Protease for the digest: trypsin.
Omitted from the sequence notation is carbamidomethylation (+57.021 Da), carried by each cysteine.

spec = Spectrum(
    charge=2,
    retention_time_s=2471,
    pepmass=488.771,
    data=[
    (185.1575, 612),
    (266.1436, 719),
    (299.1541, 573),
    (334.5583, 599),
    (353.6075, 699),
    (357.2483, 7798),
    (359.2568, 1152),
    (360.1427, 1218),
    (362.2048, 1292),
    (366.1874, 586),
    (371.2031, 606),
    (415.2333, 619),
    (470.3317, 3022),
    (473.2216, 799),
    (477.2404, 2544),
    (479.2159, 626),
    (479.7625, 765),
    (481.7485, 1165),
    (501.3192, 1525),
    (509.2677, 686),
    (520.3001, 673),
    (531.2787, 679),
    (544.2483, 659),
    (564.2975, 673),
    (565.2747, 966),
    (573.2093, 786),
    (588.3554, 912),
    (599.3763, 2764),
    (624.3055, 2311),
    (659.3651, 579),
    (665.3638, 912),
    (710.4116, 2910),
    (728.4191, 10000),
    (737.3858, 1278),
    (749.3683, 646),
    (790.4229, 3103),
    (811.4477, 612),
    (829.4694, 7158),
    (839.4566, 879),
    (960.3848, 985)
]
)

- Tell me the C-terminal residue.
  That is lysine (K).

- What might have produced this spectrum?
  - FTEEIPLK	near certain

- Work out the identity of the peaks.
  357.2483	y3
415.2333	y7++
470.3317	y4
473.2216	TEEI internal
479.7625	p-H2O++
599.3763	y5
710.4116	y6-H2O
728.4191	y6
811.4477	y7-H2O
829.4694	y7

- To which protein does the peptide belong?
  Insulin-like growth factor 2 mRNA-binding protein 3 (IGF2BP3, O00425), residues 273 to 280.

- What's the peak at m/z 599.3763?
  Peak m/z 599.3763 -> y5: the last 5 residues (EIPLK), charge 1+.

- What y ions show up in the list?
  y3, y4, y5, y6 and y7.